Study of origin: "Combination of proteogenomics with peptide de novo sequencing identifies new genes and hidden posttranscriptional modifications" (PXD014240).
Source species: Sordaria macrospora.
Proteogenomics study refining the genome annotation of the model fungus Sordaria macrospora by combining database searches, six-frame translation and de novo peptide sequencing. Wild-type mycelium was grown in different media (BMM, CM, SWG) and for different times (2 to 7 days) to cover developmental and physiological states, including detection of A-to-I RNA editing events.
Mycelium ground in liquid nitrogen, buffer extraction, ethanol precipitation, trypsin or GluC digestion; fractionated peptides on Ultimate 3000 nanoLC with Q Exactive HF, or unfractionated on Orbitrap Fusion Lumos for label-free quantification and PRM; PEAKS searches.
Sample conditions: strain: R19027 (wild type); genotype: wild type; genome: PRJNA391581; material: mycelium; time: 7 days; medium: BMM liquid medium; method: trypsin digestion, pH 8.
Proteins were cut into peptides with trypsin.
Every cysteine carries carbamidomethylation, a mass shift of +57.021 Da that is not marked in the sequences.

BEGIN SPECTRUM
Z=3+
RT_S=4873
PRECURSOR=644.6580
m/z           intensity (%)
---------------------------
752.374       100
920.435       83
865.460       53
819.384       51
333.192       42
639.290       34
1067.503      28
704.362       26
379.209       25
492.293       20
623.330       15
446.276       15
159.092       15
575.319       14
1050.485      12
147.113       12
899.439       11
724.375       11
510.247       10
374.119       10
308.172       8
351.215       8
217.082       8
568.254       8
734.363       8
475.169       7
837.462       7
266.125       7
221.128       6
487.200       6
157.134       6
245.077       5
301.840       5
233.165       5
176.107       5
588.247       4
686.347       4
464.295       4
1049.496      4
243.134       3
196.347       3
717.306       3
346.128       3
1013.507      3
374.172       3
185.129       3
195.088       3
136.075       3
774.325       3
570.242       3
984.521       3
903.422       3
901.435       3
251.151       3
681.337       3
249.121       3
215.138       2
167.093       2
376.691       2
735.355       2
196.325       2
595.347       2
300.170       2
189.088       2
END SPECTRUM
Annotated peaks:
147.113  y1
157.134  a2
159.092  imm W
167.093  int(GH-CO)
185.129  b2
189.088  int(TD-CO)
195.088  int(GH)
215.138  int(EL-CO)
217.082  int(TD)
221.128  int(FT-CO)
243.134  int(EL)
245.077  int(DE)
249.121  int(FT)
251.151  int(HL)
266.125  int(AGH)
300.170  int(LW)
308.172  int(GHL)
333.192  y2
351.215  a4
374.119  int(DEE)
374.172  int(LME)
376.691  b7 2+
379.209  b4
446.276  y3
464.295  a5
475.169  int(TDEE)
487.200  int(DEEL)
492.293  b5
575.319  y4
623.330  b6
686.347  y5-H2O
704.362  y5
734.363  b7-H2O
752.374  b7
819.384  y6
837.462  a8
865.460  b8
920.435  y7
1049.496  y8-H2O
1050.485  y8-NH3
1067.503  y8
Possible sequences:
#1 IAGHLMELFTDEELWK: very strong, 99%
PTMs: none | Theoretical neutral mass: 1930.9499 Da | Precursor error: +1.2 ppm | Cleavages seen: 13 of 15 | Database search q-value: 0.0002 | Source protein: Glycosyl transferase family 1 domain-containing protein (SMACR_05699, A0A8S8ZNX9) | Residues: 780-795 | Taxon: Sordaria macrospora | Observed mass: 1930.952 Da | Order not shown by the fragments: I1-A2, G3-H4